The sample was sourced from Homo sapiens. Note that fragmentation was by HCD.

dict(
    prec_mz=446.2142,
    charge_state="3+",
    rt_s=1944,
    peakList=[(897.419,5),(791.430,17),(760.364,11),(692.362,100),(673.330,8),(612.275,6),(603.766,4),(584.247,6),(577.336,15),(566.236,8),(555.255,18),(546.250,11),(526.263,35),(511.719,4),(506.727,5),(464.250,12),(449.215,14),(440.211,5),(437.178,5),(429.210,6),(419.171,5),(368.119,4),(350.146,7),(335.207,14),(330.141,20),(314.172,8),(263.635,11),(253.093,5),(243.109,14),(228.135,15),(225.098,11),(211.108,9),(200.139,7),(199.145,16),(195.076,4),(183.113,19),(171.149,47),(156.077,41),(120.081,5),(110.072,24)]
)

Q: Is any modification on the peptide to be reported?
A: No modifications to list.

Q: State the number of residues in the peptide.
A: It contains 12 residues.

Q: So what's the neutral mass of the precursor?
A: 1335.621 Da, calculated as (m/z − 1.00728) × 3.

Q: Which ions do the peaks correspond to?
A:
156.077  y1
243.109  y2
330.141  y3
429.210  y4
526.263  y5
263.635  y5^2
673.330  y6
760.364  y7
897.419  y8
449.215  y8^2
506.727  y9^2
555.255  y10^2
612.275  y11^2
228.135  b2
440.211  b4
225.098  y2-H2O
546.250  y10-H2O^2
603.766  y11-NH3^2
211.108  b2-NH3
200.139  a2
253.093  int. DH
350.146  int. PDH
437.178  int. PDHS
584.247  int. PDHSF
110.072  imm(H)
120.081  imm(F)

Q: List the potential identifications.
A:
1. INPDHSFPVSSH | near certain

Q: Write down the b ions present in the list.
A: b2 and b4.